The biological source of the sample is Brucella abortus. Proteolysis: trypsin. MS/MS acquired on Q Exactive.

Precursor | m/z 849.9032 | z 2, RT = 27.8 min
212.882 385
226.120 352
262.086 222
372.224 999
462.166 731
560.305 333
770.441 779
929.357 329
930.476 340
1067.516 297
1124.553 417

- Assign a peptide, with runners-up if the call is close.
  TC(+57.02)EALGHC(+57.02)PITSPQK 0.99

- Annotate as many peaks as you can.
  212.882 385 unassigned
226.120 352 PQ internal
262.086 222 b2
372.224 999 y3
462.166 731 b4
560.305 333 y5
770.441 779 y7
929.357 329 b8
930.476 340 y8
1067.516 297 unassigned
1124.553 417 y10

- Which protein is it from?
  Uncharacterized protein (BruAb2_0728, Q577Q0), residues 27 to 41.

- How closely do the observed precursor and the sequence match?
  The deviation from the calculated m/z of 849.9005 is +3.1 ppm.

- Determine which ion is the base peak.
  The ion observed at m/z 372.224 is y3. It represents the last 3 residues (PQK), charge 1+.